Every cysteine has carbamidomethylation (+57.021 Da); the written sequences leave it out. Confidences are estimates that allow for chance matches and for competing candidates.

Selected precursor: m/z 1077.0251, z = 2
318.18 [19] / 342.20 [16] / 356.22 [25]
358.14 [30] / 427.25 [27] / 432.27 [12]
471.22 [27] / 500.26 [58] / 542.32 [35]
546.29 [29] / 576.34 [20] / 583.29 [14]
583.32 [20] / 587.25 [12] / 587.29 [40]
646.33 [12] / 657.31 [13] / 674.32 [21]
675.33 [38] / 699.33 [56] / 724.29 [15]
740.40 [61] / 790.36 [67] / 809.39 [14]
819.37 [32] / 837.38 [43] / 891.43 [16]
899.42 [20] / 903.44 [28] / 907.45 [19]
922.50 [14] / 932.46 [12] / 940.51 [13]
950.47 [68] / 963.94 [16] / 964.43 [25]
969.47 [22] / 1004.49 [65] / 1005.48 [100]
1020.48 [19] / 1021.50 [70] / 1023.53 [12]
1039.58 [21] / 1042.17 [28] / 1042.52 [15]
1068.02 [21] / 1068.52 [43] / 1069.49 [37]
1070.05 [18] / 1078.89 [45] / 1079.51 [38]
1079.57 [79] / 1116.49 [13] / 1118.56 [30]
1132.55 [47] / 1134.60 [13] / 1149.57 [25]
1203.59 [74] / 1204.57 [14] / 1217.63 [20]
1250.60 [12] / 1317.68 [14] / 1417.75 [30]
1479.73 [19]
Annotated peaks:
y3 318.18
y5 546.29
y6 675.33
y7 790.36
y8 903.44
y9 1004.49
y10 1132.55
y11 1203.59
y13 1479.73
y16(2+) 899.42
y17(2+) 963.94
y18(2+) 1020.48
b3 356.22
b4 427.25
b5 587.29
b6 674.32
b7 837.38
b8 950.47
b9 1021.50
b10 1149.57
b11 1250.60
y6-18 657.31
b7-18 819.37
b8-18 932.46
a6 646.33
a7 809.39
precursor-18(2+) 1068.02
precursor-17(2+) 1068.52
Candidate: LLEACSYLAQTLDEDINGK
Estimated confidence: near certain
Mods: only the fixed ones
Calculated mass: 2152.0358 Da
Precursor error: -0.1 ppm
Intensity explained: 48%
Cleavages seen: 15 of 18
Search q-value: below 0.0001
Measured neutral mass: 2152.036 Da
Residues whose order the peaks leave open: D15-I16, N17-K19

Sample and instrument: The sample was obtained from Adineta vaga. Conditions of this sample: material: whole animal soluble protein extract. Digest: trypsin. The data come from timsTOF Pro.